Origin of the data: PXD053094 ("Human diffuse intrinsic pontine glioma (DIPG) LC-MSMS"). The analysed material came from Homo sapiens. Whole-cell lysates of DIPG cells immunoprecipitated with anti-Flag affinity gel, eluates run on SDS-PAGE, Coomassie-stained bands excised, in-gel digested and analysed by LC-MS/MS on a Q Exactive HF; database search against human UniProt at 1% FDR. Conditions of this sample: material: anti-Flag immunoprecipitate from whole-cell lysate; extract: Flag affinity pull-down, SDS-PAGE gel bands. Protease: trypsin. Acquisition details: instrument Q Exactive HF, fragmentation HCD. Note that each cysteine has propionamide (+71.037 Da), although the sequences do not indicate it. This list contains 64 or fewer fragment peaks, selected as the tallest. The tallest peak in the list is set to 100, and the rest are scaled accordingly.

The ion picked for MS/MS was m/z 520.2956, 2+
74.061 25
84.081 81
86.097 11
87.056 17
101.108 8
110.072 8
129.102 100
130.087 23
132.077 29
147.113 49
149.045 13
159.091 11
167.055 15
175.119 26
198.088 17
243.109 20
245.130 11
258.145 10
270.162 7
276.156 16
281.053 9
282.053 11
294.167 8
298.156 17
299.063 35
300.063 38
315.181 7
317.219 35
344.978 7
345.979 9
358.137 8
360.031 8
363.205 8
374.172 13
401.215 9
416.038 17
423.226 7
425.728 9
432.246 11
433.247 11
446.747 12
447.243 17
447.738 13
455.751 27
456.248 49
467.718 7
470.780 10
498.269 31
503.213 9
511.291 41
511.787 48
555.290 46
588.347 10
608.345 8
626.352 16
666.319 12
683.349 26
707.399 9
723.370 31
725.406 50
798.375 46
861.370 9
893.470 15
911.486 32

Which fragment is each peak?
immonium K-NH3 (84.081), immonium L/I (86.097), a1 (101.108), immonium H (110.072), y1-H2O (129.102), y1-NH3 (130.087), y1 (147.113), immonium W (159.091), b2-NH3 (298.156), b2 (315.181), y3 (317.219), y6^2+ (363.205), y4 (432.246), b7^2+ (447.243), y7-NH3^2+ (447.738), y7^2+ (456.248), p-H2O^2+ (511.291), y5 (588.347), b4 (608.345), b5 (723.370), y6 (725.406), b7 (893.470), y7 (911.486)

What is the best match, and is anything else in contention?
KWHRN[Deamidated]GIK
How sure: almost certain, 99%